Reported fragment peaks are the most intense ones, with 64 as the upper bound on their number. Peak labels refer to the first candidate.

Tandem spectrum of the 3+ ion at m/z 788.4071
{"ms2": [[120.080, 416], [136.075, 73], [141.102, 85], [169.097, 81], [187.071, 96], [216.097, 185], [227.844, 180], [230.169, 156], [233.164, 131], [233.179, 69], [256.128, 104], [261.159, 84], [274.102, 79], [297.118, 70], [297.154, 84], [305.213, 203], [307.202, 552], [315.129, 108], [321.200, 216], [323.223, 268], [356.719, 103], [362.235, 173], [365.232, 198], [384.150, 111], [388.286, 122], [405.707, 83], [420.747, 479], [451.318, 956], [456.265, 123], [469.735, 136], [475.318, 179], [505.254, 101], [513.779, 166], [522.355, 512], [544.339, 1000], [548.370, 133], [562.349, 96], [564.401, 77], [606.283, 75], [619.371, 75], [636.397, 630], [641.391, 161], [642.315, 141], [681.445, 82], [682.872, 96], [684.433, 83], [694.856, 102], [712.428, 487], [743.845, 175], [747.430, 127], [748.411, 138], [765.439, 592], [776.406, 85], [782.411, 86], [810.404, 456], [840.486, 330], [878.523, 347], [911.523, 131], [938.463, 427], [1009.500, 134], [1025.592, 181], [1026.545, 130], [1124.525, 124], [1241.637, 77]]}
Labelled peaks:
mz,ion
451.32,y1 +K[TMTpro]
522.36,y2 +A
911.52,y6
456.27,y6(2+)
1026.55,y7 +D
513.78,y7(2+)
362.24,b1 +[TMTpro]-G
562.35,b3 +SL
1009.50,y7-NH3
505.25,y7-NH3(2+)
544.34,b3-H2O
782.41,parent-H2O(3+)
305.21,tag ion
Suggested sequence: [TMTpro]-GSLLSSGSQESDSSQSAK[TMTpro] - very weak; else [TMTpro]-PVC[Carbamidomethyl]SRPASC[Carbamidomethyl]SFSSGQK[TMTpro] - very weak
The evidence is split between these peptides.

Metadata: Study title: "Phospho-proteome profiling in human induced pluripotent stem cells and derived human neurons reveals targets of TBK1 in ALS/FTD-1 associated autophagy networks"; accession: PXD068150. organism=Homo sapiens. The study identifies TBK1 phosphorylation targets linked to ALS/FTD by comparing isogenic induced pluripotent stem cell lines with different TBK1 genotypes, both as proliferating stem cells and as induced excitatory neurons. Samples were multiplexed with TMTpro 18-plex labels and analysed by phosphoproteomics normalised to protein abundance. The sample: method: TMTpro 18-plex, Orbitrap HCD MS2. Digestion protease: trypsin. Fragmented by HCD.